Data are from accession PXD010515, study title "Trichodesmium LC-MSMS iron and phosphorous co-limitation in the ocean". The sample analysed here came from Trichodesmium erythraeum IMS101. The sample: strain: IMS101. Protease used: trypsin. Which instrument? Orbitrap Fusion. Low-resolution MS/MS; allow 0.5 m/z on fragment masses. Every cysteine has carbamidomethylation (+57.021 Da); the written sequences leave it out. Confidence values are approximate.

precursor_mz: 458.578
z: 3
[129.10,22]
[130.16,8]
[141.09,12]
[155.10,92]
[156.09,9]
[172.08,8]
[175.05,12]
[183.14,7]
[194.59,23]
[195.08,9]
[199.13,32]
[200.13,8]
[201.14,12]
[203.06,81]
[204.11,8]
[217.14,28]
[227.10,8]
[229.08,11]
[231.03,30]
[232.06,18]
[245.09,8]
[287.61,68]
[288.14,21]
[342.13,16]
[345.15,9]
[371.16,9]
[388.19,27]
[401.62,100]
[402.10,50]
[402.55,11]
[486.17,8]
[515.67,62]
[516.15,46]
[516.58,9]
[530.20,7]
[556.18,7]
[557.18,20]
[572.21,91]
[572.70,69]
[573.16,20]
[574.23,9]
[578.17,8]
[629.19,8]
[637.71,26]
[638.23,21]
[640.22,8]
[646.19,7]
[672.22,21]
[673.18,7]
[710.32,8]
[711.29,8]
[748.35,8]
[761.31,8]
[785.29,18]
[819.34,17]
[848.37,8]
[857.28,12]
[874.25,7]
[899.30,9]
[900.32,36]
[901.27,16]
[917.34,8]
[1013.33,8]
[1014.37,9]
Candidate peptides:
* VMIIDLDADRGR, almost certain
Elemental formula: C57H100N18O19S | Calculated monoisotopic mass: 1372.7133 Da | Explained intensity: 45% | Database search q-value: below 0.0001 | Protein: SSU ribosomal protein S1P (Tery_4663, Q10VU3) | Protein positions: 248-259 | Observed mass: 1372.712 Da | Stretches of unproven order: A8-D9
Explained peaks: 175.05 y1, 194.59 y3(2+), 203.06 a2, 231.03 b2, 232.06 y2, 287.61 y5(2+), 345.15 y6(2+), 371.16 y3-NH3, 388.19 y3, 401.62 y7(2+), 486.17 y4-NH3, 515.67 y9(2+), 556.18 y5-H2O, 557.18 y5-NH3, 572.70 y10(2+), 574.23 y5, 637.71 y11(2+), 672.22 y6-NH3, 673.18 y6-NH3 M+1, 785.29 y7-NH3, 917.34 y8